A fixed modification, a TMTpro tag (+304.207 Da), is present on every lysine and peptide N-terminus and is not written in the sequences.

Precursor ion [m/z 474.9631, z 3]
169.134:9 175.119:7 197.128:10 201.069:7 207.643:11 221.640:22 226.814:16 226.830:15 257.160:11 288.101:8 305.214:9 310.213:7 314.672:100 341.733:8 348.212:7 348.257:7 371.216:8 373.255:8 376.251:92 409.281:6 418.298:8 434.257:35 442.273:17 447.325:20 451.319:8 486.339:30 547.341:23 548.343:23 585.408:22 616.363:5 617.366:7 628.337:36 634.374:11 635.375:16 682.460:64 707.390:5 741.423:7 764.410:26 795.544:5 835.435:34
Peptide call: HAN[Deamidated]LPVLVVR - firm, 98%
PTMs: deamidation on N3; Precursor mass error: -0.3 ppm; Matched intensity: 50%; Bonds covered: 8 of 9; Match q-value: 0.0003; Precursor neutral mass: 1421.867 Da
Peak assignments:
169.134 9 PV-CO internal
175.119 7 y1
197.128 10 PV internal
201.069 7 unknown
207.643 11 unknown
221.640 22 b1^2+
226.814 16 unknown
226.830 15 unknown
257.160 11 b2^2+
288.101 8 unknown
305.214 9 whole tag
310.213 7 LPV internal
314.672 100 b3^2+
341.733 8 y6^2+
348.212 7 unknown
348.257 7 unknown
371.216 8 b4^2+
373.255 8 y3
376.251 92 unknown
409.281 6 PVLV internal
418.298 8 unknown
434.257 35 unknown
442.273 17 b1
447.325 20 unknown
451.319 8 unknown
486.339 30 y4
547.341 23 unknown
548.343 23 unknown
585.408 22 y5
616.363 5 unknown
617.366 7 unknown
628.337 36 b3
634.374 11 unknown
635.375 16 unknown
682.460 64 y6
707.390 5 unknown
741.423 7 b4
764.410 26 unknown
795.544 5 y7
835.435 34 unknown

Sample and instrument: The protein sample was treated with trypsin for digestion. Spectra from Orbitrap Fusion Lumos.